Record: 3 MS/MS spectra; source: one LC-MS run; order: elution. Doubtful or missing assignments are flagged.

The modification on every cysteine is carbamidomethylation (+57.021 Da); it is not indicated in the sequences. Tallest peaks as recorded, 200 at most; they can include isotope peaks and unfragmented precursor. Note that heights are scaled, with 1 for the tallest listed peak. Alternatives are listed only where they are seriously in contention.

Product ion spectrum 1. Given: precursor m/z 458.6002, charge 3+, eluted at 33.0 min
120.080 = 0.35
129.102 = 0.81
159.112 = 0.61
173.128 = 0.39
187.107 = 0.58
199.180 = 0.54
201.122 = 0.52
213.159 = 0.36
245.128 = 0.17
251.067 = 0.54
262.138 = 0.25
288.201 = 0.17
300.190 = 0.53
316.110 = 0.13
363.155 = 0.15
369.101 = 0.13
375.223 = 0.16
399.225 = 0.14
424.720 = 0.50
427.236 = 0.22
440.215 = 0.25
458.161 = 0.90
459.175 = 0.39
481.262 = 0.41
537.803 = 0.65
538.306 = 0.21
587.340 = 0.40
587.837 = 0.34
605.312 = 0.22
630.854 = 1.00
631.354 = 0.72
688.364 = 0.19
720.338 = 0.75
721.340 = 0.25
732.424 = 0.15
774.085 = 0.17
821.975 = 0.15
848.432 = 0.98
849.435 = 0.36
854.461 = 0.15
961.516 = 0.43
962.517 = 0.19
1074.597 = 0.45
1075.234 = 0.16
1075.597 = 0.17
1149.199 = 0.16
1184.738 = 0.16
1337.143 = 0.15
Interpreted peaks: y2 +DK 262.14; y3 +L 375.22; y5 +TE 605.31; y6 +D 720.34; y7 +K 848.43; y7^2+ 424.72; y8 +I 961.52; y8^2+ 481.26; y9 +L 1074.60; y9^2+ 537.80; y10^2+ +V 587.34; y11^2+ +S 630.85; b2 +IS 201.12; b3 +V 300.19; y1-18 129.10; a2 173.13; SV-28 internal 159.11; SV internal 187.11; VL internal 213.16; y9^2+ 13C 538.31; y10^2+ 13C 587.84; y11^2+ 13C 631.35; y6 13C 721.34; y7 13C 849.44; y8 13C 962.52; y9 13C 1075.60
Candidate sequences: {"ISVLIKDTELDK": 0.99}
Chemical formula: C61H108N14O21
Theoretical neutral mass: 1372.7813 Da
Taxon: Mycolicibacterium smegmatis
Stretches of unproven order: T8-E9, D11-K12

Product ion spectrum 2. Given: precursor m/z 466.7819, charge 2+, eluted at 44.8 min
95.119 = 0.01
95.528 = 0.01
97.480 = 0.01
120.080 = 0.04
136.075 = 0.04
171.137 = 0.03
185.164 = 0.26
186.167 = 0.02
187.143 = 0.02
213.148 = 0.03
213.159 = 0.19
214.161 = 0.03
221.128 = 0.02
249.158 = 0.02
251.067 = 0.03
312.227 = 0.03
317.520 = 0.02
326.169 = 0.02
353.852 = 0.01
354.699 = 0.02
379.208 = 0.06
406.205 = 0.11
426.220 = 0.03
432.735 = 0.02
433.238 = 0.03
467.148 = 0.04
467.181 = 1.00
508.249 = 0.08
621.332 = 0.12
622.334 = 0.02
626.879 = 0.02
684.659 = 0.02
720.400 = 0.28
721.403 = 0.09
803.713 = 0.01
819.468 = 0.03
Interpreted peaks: y3 +FGR 379.21; y4 +E 508.25; y5 +L 621.33; y6 +V 720.40; y7 +V 819.47; b2 +IV 213.16; b3 +V 312.23; a2 185.16; F immonium 120.08; a2 13C 186.17; b2 13C 214.16; y5 13C 622.33; y6 13C 721.40
Candidate sequences: {"IVVLEFGR": 0.99}
Chemical formula: C44H73N11O11
Theoretical neutral mass: 931.5491 Da
Taxon: Mycolicibacterium smegmatis
Stretches of unproven order: F6-R8

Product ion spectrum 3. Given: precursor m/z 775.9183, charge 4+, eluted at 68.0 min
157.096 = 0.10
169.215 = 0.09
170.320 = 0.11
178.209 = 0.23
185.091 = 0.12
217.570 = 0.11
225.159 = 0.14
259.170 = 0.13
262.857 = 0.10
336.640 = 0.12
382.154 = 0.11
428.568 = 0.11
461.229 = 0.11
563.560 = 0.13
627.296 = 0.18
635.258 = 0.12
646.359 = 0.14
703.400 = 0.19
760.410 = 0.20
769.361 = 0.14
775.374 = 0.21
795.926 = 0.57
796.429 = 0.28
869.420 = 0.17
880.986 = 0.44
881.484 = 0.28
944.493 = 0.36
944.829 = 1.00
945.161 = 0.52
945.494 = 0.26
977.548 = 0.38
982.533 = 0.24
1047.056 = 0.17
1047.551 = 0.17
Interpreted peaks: y10 977.55; y13^2+ +ADK 646.36; y15^2+ +DL 760.41; y16^2+ +A 795.93; y18^2+ +GL 880.99; y28^3+ 944.49; b2 +GV 157.10; PSIEEA internal 627.30; y16^2+ 13C 796.43; y18^2+ 13C 881.48; y28^3+ 13C 944.83; y28^3+ 13C2 945.16; y28^3+ 13C3 945.49
Candidate sequences: {"GVLPSIEEALETTGLADLADKPAGVLAHGQK": 0.60}

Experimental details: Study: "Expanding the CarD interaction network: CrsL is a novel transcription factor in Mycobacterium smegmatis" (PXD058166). Species of origin: Mycolicibacterium smegmatis. Sample details: material: cells; genotype: ApeB-FLAG; treatment: anhydrotetracycline induction; dose: 10 ng/mL anhydrotetracycline; time: stationary phase (24 h); medium: Middlebrook 7H9 with 0.2% glycerol and 0.05% Tween 80; extract: anti-FLAG immunoprecipitation eluate. The protein sample was treated with trypsin for digestion. Note that the data were acquired on Orbitrap Fusion Lumos with HCD fragmentation.